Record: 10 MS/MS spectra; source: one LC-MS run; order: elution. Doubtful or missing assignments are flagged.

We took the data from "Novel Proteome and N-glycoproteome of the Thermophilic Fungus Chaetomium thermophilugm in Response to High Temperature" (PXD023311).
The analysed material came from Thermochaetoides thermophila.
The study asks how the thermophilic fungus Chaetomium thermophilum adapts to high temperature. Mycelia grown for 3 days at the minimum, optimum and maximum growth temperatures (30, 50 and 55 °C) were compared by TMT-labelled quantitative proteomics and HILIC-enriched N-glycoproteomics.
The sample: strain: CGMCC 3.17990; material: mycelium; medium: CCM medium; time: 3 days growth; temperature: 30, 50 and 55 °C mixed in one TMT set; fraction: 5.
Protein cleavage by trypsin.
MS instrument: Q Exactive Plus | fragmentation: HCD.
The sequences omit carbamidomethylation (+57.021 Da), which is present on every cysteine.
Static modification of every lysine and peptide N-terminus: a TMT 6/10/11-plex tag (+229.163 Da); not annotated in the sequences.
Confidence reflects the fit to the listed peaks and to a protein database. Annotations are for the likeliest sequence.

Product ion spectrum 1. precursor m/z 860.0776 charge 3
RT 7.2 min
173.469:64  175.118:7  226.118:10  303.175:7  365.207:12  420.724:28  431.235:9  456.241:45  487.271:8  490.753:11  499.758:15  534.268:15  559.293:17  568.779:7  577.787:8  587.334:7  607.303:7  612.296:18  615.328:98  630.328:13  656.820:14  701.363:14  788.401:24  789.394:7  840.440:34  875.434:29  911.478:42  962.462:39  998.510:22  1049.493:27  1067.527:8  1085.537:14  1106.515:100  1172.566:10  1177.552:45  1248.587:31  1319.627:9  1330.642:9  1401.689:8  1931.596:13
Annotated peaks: y1 175.12, QP internal 226.12, y2 303.18, y3 431.24, b2 487.27, y4 559.29, a3 587.33, b3 615.33, y5 630.33, y6 701.36, y7 788.40, b5 840.44, y8 875.43, b6 911.48, y9 962.46, b7 998.51, y10 1049.49, b8-H2O 1067.53, b8 1085.54, y11 1106.52, b9 1172.57, y12 1177.55, y13 1248.59, y14 1319.63, b11 1330.64, b12 1401.69
Match: Q[Deamidated]QQPQASSSSAAAGSSSSAAQQQR
Estimated confidence: 75%
Other candidates: QQ[Deamidated]QPQASSSSAAAGSSSSAAQQQR (25%)
Source protein: Class E vacuolar protein-sorting machinery protein HSE1 (CTHT_0042300, G0SAH4)
Organism: Chaetomium thermophilum
Observed mass: 2577.211 Da

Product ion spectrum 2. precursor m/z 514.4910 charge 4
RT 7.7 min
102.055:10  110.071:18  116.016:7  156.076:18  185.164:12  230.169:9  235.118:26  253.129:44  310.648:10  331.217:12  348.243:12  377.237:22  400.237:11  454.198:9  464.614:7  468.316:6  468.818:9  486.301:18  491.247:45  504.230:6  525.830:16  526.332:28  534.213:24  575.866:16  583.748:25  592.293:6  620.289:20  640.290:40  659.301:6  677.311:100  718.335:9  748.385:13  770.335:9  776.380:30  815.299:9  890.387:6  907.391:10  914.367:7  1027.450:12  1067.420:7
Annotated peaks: immonium E 102.06, immonium H 110.07, y1 156.08, tag ion 230.17, y2-H2O 235.12, y2 253.13, b1 331.22, y7++ 454.20, b2 491.25, y4 504.23, y8++ 534.21, y9++ 583.75, a3 592.29, b3 620.29, y10++ 640.29, b4-H2O 659.30, b4 677.31, y12++ 718.34, a5 748.39, y6 770.34, b5 776.38, y7 907.39, y8 1067.42
Match: TCEGVLVCHEHNHPH
Estimated confidence: 99%
Other candidates: n/a
Formula: C83[13C]4H132N27[15N]O26S2
Cleavages seen: 12 of 14
Source protein: Cleavage and polyadenylation specificity factor subunit 5 (CTHT_0025930, G0S693)
Organism: Chaetomium thermophilum
Observed mass: 2053.935 Da
Residues the ladder does not order: E10-H11, N12-H13

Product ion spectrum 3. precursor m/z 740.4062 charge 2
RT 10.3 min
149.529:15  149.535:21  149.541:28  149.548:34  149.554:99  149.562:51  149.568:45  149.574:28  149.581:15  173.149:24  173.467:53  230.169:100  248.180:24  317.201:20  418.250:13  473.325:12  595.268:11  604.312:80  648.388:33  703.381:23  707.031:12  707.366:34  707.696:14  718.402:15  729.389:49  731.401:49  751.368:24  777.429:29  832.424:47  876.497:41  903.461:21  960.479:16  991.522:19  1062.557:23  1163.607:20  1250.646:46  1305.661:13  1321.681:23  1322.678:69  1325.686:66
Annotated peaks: none made
Match: unknown
Observed mass: 1478.798 Da

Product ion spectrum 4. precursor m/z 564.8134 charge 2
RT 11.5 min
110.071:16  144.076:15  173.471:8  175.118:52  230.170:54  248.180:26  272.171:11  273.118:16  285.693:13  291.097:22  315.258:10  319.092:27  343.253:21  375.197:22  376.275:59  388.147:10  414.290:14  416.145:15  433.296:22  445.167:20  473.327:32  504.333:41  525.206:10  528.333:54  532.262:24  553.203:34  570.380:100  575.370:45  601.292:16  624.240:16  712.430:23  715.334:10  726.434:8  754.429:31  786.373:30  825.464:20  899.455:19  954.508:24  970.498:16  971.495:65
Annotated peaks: y1 175.12, tag ion 230.17, a1 315.26, b1 343.25, y3 375.20, b2 414.29, b3 528.33, y5 601.29, y6 715.33, a5 726.43, b5 754.43, y7 786.37, b6 825.46, b7 954.51
Match: LANPEAER
Estimated confidence: 99%
Other candidates: n/a
Formula: C45[13C]4H82N13[15N]O16
Cleavages seen: 6 of 7
Source protein: Neutral ceramidase (CTHT_0041230, G0SA72)
Organism: Chaetomium thermophilum
Observed mass: 1127.612 Da
Residues the ladder does not order: P4-E5

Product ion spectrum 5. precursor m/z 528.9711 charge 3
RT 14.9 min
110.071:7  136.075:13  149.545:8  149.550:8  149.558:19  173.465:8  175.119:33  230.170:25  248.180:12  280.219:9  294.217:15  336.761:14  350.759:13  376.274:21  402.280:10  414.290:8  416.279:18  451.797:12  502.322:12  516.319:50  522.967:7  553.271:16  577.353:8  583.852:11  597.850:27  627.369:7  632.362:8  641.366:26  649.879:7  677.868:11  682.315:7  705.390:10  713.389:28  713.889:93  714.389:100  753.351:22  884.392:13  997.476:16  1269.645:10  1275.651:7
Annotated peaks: immonium Y 136.08, y1 175.12, tag ion 230.17, b1++ 294.22, b2++ 350.76, b3++ 416.28, b4++ 451.80, b5++ 516.32, y4 553.27, b6++ 597.85, b7-H2O++ 632.36, b7++ 641.37, y5 682.32, b8++ 705.39, y6 753.35, y7 884.39, y8 997.48
Match: KLMAEYSQR picked at isotope +1
Estimated confidence: 99%
Other candidates: n/a
Formula: C64[13C]8H120N16[15N]2O19S
Cleavages seen: 8 of 8
Source protein: Synaptobrevin homolog YKT6 (CTHT_0032860, G0S5G3)
Organism: Chaetomium thermophilum
Observed mass: 1583.891 Da (M+1 peak)
Residues the ladder does not order: none

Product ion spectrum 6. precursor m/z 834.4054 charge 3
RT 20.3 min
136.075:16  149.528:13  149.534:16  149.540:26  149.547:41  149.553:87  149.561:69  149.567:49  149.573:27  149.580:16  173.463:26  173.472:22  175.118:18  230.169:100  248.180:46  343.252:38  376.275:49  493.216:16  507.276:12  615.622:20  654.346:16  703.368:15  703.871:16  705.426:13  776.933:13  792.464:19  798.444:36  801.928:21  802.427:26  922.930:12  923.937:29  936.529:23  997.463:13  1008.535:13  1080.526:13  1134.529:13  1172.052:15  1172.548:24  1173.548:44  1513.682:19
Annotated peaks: immonium Y 136.08, tag ion 230.17, y1 376.28, b2 507.28, b3 654.35, y9++ 703.37, y9++ isotope 703.87, y13++ 923.94, b14++ 997.46
Match: YNFPNDDIEQQREDMK picked at isotope +1
Estimated confidence: 40%
Other candidates: YNFPN[Deamidated]DDIEQQREDMK (15%)
Observed mass: 2500.194 Da (M+1 peak)

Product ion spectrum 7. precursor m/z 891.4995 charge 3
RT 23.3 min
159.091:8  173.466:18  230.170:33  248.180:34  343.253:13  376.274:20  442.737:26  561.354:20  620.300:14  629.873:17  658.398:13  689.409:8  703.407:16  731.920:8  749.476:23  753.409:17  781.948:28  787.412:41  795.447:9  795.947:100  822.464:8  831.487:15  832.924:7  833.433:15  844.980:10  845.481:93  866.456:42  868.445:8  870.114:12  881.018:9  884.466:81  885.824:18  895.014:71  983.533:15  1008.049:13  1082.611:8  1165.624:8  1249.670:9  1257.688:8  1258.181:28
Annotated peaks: tag ion 230.17, b1 343.25, y1 376.27, y6++ 442.74, y3 561.35, b7++ 629.87, b4 658.40, b8++ 703.41, b9++ 731.92, y5 787.41, b10++ 795.95, b11++ 845.48, y6-H2O 866.46, y6 884.47, p-NH3+++ 885.82, b12++ 895.01, y7 983.53, y8 1082.61, y17++ 1165.62, y10-H2O 1249.67
Match: IISDKNEFGQVVPEN[Ammonia-loss]GQK
Estimated confidence: 70%
Other candidates: n/a
Observed mass: 2671.477 Da

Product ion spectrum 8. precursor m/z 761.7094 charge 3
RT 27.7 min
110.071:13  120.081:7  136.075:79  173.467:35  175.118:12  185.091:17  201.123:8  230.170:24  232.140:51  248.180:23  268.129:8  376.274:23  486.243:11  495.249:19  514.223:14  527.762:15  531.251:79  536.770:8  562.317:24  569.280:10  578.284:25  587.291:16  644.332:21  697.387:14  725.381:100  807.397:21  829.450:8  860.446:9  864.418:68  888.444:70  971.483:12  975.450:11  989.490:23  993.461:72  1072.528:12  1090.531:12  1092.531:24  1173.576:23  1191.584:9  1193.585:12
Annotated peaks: immonium F 120.08, immonium Y 136.08, y1 175.12, PS internal 185.09, TV internal 201.12, tag ion 230.17, y2 232.14, y5-NH3 514.22, y5 531.25, b4 562.32, y6 644.33, a5 697.39, b5 725.38, y7 807.40, a6 860.45, y8 864.42, b6 888.44, b7-H2O 971.48, y9-H2O 975.45, b7 989.49, y9 993.46, b8-H2O 1072.53, b8 1090.53, y10 1092.53, b9-H2O 1173.58, b9 1191.58, y11 1193.59
Match: FAGGYYTTTVEGYIPSN[Deamidated]GR
Estimated confidence: 98%
Other candidates: n/a
Formula: C101[13C]4H152N23[15N]O33
Cleavages seen: 13 of 18
Source protein: proline--tRNA ligase (CTHT_0036140, G0S7A3)
Organism: Chaetomium thermophilum
Observed mass: 2282.106 Da
Residues the ladder does not order: F1-G4, P15-N17

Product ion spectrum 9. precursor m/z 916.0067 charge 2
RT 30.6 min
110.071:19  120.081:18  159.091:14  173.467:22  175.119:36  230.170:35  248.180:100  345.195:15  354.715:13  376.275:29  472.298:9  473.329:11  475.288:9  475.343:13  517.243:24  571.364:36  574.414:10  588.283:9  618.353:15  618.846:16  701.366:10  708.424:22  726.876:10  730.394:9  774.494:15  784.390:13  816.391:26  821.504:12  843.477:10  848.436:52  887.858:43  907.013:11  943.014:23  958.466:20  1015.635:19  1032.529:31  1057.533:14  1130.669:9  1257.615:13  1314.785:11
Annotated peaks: tag ion 230.17, b1 345.20, y1 376.28, y2 475.34, b3 517.24, y3 574.41, b4 588.28, b5 701.37, y5 774.49, b6 816.39, p-H2O++ 907.01, b8 958.47, y8 1015.64, b9 1057.53, y9 1130.67, b11 1257.62, y11 1314.79
Match: N[Deamidated]GDAIDAAVAEVVK
Estimated confidence: 90%
Other candidates: n/a
Formula: C74[13C]8H137N17[15N]2O27
Cleavages seen: 10 of 13
Source protein: Uncharacterized protein (CTHT_0044120, G0S908)
Organism: Chaetomium thermophilum
Observed mass: 1829.999 Da
Residues the ladder does not order: G2-D3, A10-E11

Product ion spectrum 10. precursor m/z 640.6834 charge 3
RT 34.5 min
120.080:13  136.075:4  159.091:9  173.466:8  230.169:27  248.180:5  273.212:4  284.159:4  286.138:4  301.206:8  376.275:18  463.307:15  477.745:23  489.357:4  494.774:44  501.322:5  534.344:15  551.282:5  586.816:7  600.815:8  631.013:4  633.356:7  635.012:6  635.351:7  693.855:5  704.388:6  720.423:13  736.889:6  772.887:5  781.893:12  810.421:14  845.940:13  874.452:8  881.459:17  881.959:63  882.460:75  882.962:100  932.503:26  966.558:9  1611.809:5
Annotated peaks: immonium F 120.08, immonium W 159.09, tag ion 230.17, a1 273.21, b1 301.21, y1 376.28, y2 463.31, y3 534.34, b4 633.36, p-NH3+++ 635.01, p-NH3+++ isotope 635.35, b5 704.39, y4 720.42, y11++ 736.89, y12++ 810.42, y6 966.56
Match: AFGQALDFVWASK with a sodium ion in place of a proton (+21.982 Da) (unlocalised)
Estimated confidence: 90%
Other candidates: n/a
Source protein: Coatomer subunit beta' (CTHT_0037490, G0S7Y9)
Organism: Chaetomium thermophilum
Observed mass: 1919.028 Da